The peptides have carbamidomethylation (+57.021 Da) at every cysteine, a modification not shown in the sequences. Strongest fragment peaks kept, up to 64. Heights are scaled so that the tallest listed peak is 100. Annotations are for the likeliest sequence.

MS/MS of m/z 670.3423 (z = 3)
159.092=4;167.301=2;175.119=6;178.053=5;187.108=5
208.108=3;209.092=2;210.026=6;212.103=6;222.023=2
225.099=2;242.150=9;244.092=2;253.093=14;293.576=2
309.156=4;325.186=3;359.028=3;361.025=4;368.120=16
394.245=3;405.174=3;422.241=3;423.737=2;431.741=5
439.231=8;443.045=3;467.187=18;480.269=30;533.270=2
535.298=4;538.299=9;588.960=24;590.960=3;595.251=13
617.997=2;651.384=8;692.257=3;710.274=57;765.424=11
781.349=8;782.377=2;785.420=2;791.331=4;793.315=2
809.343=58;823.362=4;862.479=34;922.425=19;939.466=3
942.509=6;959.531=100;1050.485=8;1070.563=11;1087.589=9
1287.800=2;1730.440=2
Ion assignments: 175.12 [y1], 212.10 [int. PN], 225.10 [a2], 242.15 [int. LQ], 244.09 [int. QD], 253.09 [b2], 309.16 [int. PPN], 325.19 [int. PNL], 368.12 [b3], 405.17 [b7(2+)], 422.24 [int. PPNL], 431.74 [y7(2+)], 439.23 [y3], 467.19 [b4], 480.27 [y8(2+)], 535.30 [y9-H2O(2+)], 538.30 [y4], 595.25 [b5], 651.38 [y5], 692.26 [b6-H2O], 710.27 [b6], 765.42 [y6], 781.35 [a7], 791.33 [b7-H2O], 809.34 [b7], 862.48 [y7], 922.43 [b8], 942.51 [y8-NH3], 959.53 [y8], 1050.49 [b9], 1070.56 [y9-NH3], 1087.59 [y9]
ID: DHDVQDVLQPPNLVTYR (confident, 99%)
Molecular formula: C88H137N25O29 | Mass error: +1.8 ppm | Explained intensity: 84% | Bonds covered: 14 of 16 | Protein match: Uncharacterized protein (LtaPh_2005600, A0A640KEI6) | Observed mass: 2008.005 Da | Stretches of unproven order: D1-H2, T15-Y16

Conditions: Species listed for the study: Leishmania tarentolae and Trypanosoma cruzi cruzi. Cryo-EM study of mitoribosomes purified from the kinetoplastid parasites Leishmania tarentolae and Trypanosoma cruzi. Proteomics of the purified mitoribosome samples identifies their protein composition. The two species are analysed separately, without a treatment comparison. Proteins were proteolysed with trypsin. For these measurements the instrument was Q Exactive.